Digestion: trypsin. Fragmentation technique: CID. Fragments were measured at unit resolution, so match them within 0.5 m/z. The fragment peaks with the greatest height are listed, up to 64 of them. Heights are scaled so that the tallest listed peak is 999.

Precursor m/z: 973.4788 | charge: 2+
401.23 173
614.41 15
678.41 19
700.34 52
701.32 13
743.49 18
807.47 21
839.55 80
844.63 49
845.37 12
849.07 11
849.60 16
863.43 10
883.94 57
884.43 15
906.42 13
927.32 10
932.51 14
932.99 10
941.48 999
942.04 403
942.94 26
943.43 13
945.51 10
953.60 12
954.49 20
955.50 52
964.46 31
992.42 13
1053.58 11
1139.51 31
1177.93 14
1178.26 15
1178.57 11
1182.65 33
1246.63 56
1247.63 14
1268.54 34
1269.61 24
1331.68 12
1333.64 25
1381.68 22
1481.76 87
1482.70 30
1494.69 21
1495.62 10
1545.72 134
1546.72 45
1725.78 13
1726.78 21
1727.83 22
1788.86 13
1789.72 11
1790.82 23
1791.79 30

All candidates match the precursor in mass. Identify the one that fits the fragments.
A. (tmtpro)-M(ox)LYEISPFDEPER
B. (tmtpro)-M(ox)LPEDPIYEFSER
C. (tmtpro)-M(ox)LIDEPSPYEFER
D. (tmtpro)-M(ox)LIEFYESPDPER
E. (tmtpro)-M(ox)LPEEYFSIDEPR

D ((tmtpro)-M(ox)LIEFYESPDPER).

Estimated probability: 99%
Fragment matches: y3 = 401.23; b3 = 678.41; y6 = 700.34; y6 isotope = 701.32; b4 = 807.47; b5 = 954.49; precursor-H2O++ = 964.46; y9 = 1139.51; b7 = 1246.63; b7 isotope = 1247.63; y10 = 1268.54; y10 isotope = 1269.61; b8 = 1333.64; y11 = 1381.68; y12 = 1494.69; y12 isotope = 1495.62; b10 = 1545.72; b10 isotope = 1546.72